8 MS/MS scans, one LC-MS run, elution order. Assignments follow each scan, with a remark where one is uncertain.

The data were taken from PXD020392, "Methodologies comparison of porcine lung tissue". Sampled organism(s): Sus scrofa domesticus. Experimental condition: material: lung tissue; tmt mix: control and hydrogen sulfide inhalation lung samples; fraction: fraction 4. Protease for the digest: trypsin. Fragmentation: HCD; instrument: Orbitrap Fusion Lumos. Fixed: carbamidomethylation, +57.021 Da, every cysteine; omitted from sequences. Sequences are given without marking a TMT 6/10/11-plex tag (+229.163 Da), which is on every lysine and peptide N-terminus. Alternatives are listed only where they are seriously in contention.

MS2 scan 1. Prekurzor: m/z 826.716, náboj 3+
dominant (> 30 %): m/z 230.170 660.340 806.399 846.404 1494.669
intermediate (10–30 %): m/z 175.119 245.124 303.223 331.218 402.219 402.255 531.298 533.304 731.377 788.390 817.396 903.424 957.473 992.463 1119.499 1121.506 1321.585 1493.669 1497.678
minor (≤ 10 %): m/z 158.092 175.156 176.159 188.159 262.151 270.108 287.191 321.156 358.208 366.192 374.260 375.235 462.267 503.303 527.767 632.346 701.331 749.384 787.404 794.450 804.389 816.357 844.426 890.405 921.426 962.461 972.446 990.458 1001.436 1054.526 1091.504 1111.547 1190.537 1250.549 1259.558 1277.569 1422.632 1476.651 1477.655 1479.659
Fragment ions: 158.09 y1-NH3 | 175.12 y1 | 230.17 whole tag | 287.19 b1 | 402.22 b2 | 527.77 y11++ | 701.33 b5 | 787.40 y8 | 816.36 b6 | 844.43 y9 | 957.47 y10 | 1001.44 b8 | 1054.53 y11 | 1111.55 y12
Top hit: GDP(ox)GEDGQPGPDGPP(ox)GPAGTTGQR, 40%

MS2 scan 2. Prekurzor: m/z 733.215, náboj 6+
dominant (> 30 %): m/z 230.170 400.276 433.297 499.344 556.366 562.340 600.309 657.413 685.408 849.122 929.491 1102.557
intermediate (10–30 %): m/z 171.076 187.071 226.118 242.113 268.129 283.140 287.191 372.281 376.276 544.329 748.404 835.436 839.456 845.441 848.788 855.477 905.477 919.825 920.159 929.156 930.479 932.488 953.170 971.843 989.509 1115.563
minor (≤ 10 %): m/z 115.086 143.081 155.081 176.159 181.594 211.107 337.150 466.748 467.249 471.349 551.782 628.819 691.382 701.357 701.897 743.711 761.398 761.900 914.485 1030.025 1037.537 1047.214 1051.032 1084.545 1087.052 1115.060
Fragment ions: 115.09 int AA-CO | 143.08 int AA | 155.08 int GP | 171.08 int P(ox)G | 187.07 int GE | 211.11 int PP(ox) | 230.17 whole tag | 242.11 int P(ox)Q | 268.13 int GPP(ox) | 283.14 int QGP | 287.19 b1 | 372.28 a2 | 376.28 y1 | 400.28 b2 | 433.30 y2 | 466.75 y7++ | 471.35 a3 | 499.34 b3 | 544.33 y3-H2O | 551.78 y9++ | 556.37 b4 | 562.34 y3 | 600.31 y10++ | 628.82 y11++ | 657.41 a5 | 685.41 b5 | 691.38 y4 | 748.40 y5 | 835.44 y6 | 855.48 b7 | 914.49 y7-H2O | 932.49 y7 | 989.51 y8 | 1084.55 y9-H2O | 1102.56 y9
Top hit: GLVGEP(ox)GP(ox)AGSKGESGNKGEP(ox)GAAGP(ox)QGPP(ox)GPSGEEGK, 35%

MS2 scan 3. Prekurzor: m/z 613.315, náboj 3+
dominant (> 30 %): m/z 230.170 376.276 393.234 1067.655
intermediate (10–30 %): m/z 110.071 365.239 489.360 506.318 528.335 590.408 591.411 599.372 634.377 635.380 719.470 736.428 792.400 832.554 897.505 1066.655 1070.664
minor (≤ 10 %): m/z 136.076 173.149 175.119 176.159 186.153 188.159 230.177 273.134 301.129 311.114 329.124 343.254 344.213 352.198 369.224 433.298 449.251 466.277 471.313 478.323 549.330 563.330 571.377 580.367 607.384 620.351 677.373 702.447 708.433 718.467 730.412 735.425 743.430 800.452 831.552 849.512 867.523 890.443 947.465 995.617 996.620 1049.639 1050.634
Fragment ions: 175.12 y1 | 230.17 whole tag | 343.25 b1 | 352.20 y3-NH3 | 369.22 y3 | 449.25 y4-NH3 | 466.28 y4 | 471.31 b2 | 528.34 b3 | 563.33 y5 | 571.38 a4 | 599.37 b4 | 620.35 y6 | 677.37 y7 | 730.41 b5 | 792.40 y8 | 890.44 b6 | 947.47 b7
Top hit: LQGAMCGVN(deam)GGPPPPR, 90%

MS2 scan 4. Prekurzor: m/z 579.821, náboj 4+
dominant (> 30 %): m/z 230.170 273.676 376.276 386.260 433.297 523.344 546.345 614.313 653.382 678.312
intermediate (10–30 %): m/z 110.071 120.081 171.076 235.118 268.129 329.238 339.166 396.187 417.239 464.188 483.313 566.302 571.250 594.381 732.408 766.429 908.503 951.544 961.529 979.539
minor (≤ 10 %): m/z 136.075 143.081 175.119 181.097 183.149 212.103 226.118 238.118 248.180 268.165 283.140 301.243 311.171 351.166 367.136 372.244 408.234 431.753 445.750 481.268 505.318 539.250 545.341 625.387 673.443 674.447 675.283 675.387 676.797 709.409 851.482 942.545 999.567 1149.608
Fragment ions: 143.08 int P(ox)G-CO | 171.08 int P(ox)G | 226.12 int GPA | 230.17 whole tag | 268.13 int GPP(ox) | 268.17 int GPL | 273.68 y3++ | 283.14 int GPAG | 301.24 a1 | 329.24 b1 | 339.17 int AP(ox)GP | 376.28 y1 | 386.26 b2 | 396.19 int P(ox)GPAG | 433.30 y2 | 483.31 b3 | 546.35 y3 | 625.39 a5 | 653.38 b5 | 675.39 y4 | 732.41 y5 | 851.48 b7 | 908.50 b8 | 942.55 y7 | 951.54 a9 | 961.53 b9-H2O | 979.54 b9 | 999.57 y8 | 1149.61 b11
Top hit: VGPP(ox)GPTGAP(ox)GPAGPLGEP(ox)GK, 70%

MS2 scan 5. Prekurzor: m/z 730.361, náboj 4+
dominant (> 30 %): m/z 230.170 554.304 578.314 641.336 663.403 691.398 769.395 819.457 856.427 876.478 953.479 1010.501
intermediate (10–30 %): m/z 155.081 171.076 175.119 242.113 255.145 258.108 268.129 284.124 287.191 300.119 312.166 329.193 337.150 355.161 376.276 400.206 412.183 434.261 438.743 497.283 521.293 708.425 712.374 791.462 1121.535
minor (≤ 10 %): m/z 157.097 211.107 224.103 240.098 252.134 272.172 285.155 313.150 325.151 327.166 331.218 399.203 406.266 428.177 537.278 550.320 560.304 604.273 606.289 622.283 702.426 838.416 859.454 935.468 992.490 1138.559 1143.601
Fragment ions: 155.08 int GP | 171.08 int P(ox)G | 175.12 y1 | 211.11 int PP(ox) | 224.10 int PGS-H2O | 230.17 whole tag | 240.10 int EQ-H2O | 242.11 int PGS | 252.13 int GPP | 255.15 y2-NH3 | 258.11 int EQ | 268.13 int GPP(ox) | 272.17 y2 | 287.19 b1 | 300.12 int P(ox)GE | 312.17 y3-NH3 | 313.15 int PSGA | 325.15 int GPP(ox)G | 329.19 y3 | 355.16 int PGSP(ox) | 406.27 a2 | 412.18 int EQGP | 428.18 int P(ox)GEQ | 434.26 b2 | 497.28 y5 | 521.29 b3 | 537.28 y6-NH3 | 550.32 a4 | 554.30 y6 | 560.30 b4-H2O | 578.31 b4 | 641.34 y7 | 663.40 a5 | 691.40 b5 | 712.37 y8 | 769.40 y9 | 791.46 a6 | 819.46 b6 | 838.42 y10-H2O | 856.43 y10 | 859.45 b7-NH3 | 876.48 b7 | 935.47 y11-H2O | 953.48 y11 | 992.49 y12-H2O | 1010.50 y12 | 1121.54 y13-NH3 | 1138.56 y13 | 1143.60 b10
Top hit: GFSGLQGPP(ox)GPPGSP(ox)GEQGPSGASGPAGPR, 30%; or GFSGLQGPP(ox)GPP(ox)GSPGEQGPSGASGPAGPR, 30%

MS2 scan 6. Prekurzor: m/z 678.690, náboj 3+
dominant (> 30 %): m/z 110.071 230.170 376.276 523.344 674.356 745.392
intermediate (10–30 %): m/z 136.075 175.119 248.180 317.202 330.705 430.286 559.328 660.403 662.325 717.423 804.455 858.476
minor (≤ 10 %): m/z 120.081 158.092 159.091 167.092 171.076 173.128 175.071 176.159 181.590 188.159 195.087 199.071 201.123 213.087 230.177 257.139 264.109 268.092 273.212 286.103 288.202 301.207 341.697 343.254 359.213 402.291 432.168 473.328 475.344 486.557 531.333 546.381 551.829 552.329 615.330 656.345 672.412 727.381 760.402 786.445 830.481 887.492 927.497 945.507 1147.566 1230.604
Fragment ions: 110.07 immonium H | 120.08 immonium F | 167.09 int GH-CO | 171.08 int T(-h2o)S | 173.13 int LS-CO | 175.07 int SS | 195.09 int GH | 199.07 int DT(-h2o) | 201.12 int LS | 230.17 whole tag | 268.09 int SDT(-h2o)-H2O | 286.10 int SDT(-h2o) | 317.20 b1 | 330.71 y3++ | 359.21 y4++ | 376.28 y1 | 402.29 a2 | 430.29 b2 | 523.34 y2 | 531.33 a3 | 559.33 b3 | 656.35 b4-H2O | 660.40 y3 | 674.36 b4 | 717.42 y4 | 727.38 b5-H2O | 745.39 b5 | 786.45 y5-H2O | 804.46 y5 | 830.48 a6 | 858.48 b6 | 887.49 y6 | 927.50 b7-H2O | 945.51 b7 | 1147.57 b9 | 1230.60 b10
Top hit: SLEDALSSDT(-h2o)SGHFK, 80%; or SLEDALSSDTS(-h2o)GHFK, 5%

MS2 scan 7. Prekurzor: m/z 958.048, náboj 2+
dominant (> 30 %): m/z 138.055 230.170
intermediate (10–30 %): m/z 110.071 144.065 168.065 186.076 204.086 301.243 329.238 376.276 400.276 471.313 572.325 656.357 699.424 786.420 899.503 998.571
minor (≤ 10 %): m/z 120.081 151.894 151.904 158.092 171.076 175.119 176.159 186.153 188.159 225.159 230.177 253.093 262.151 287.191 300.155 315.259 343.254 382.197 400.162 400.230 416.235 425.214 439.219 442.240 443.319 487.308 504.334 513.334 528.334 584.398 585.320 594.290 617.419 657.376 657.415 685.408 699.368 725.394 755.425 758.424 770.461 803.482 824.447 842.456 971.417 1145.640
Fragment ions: 230.17 whole tag | 300.16 int AID | 301.24 a1 | 329.24 b1 | 376.28 y1 | 400.28 b2 | 443.32 a3 | 471.31 b3 | 487.31 y2-NH3 | 504.33 y2 | 584.40 b4 | 617.42 y3 | 699.42 b5 | 770.46 b6 | 803.48 y5 | 998.57 b8 | 1145.64 y8
Top hit: VAAIDALN(deam)NGELQK, 65%; or VAAIDALNN(deam)GELQK, 30%
Protein: Suppression of tumorigenicity 13 (Colon carcinoma) (Hsp70 interacting protein) (ST13, A0A0B8RVG5); Residues: 119-132; Organism: Sus scrofa

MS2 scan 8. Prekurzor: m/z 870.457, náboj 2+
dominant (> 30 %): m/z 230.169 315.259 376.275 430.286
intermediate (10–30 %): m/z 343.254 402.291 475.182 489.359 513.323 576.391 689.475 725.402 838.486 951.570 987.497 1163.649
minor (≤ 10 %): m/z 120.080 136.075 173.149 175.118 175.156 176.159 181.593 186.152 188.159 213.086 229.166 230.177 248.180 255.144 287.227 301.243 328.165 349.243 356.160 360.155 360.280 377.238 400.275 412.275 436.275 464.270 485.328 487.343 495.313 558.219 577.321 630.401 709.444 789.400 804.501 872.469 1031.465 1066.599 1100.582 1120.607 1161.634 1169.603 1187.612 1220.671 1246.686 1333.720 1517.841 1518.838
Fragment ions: no ion series assigned
Top hit: unknown